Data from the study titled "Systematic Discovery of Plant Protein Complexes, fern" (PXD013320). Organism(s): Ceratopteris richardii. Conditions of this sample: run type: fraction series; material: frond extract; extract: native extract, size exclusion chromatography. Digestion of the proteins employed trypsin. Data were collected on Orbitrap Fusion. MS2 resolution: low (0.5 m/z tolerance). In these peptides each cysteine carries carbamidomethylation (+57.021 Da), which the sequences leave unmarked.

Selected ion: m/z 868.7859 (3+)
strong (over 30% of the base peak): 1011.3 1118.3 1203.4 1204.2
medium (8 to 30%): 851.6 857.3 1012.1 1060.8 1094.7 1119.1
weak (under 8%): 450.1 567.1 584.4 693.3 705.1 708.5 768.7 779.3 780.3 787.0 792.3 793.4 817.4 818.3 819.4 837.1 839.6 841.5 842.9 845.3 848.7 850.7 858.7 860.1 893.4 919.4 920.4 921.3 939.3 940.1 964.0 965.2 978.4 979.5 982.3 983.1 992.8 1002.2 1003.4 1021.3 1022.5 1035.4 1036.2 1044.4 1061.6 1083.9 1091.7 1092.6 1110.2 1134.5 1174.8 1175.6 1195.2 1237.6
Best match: AQGLDVGSSLVEADKLELATSLMEK - secure, 99%
Mods: none | Elemental formula: C111H190N28O41S | Error: -0.2 ppm | Bond coverage: 8 of 24 | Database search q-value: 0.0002 | Protein match: Phosphoglycerate kinase (KP509_10G078900, A0A8T2TYZ2) | Position in protein: 327-351 | Taxon: Ceratopteris richardii | Precursor neutral mass: 2603.336 Da
Identified fragments: {"584.4": "b6", "708.5": "y6", "779.3": "y7", "857.3": "b17^2", "1011.3": "y19^2", "1060.8": "y20^2", "1118.3": "y21^2", "1134.5": "y10", "1203.4": "y23^2"}